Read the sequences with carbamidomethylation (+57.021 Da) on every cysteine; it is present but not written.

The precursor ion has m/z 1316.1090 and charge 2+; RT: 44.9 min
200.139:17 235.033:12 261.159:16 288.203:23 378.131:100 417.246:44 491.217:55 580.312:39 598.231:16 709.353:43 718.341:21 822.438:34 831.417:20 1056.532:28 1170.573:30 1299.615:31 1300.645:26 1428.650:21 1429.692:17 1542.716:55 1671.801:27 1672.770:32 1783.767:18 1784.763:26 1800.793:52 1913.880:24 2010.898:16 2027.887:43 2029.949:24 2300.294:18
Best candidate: DDFLLNLEENEENSFLEYEIR
How sure: 99%
PTMs: none
Chemical formula: C116H171N27O43
Precursor error: +0.4 ppm
Backbone bonds with an ion: 15 of 20
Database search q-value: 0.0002
Order not fixed by the main ion series: D1-F3, S14-F15, I20-R21
Annotation: 378.131 b3+ | 491.217 b4+ | 1542.716 y12+ | 1800.793 y14+ | 417.246 y3+ | 2027.887 y16+ | 709.353 y5+ | 580.312 y4+ | 822.438 y6+ | 1299.615 y10+ | 1170.573 y9+ | 1056.532 y8+ | 1784.763 y14-NH3+ iso1 | 1913.880 y15+ | 288.203 y2+ | 718.341 b6+ | 1428.650 y11+ | 831.417 b7+ | 1783.767 y14-NH3+ | 2010.898 y16-NH3+ | 261.159 internal FL

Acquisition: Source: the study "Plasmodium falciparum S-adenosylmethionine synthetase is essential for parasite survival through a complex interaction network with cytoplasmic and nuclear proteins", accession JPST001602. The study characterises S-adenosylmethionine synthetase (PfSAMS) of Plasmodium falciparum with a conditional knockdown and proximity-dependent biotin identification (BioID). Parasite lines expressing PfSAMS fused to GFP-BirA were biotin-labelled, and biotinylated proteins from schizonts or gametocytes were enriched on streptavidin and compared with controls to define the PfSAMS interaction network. The proteins had been digested by trypsin. The fragmentation method was HCD.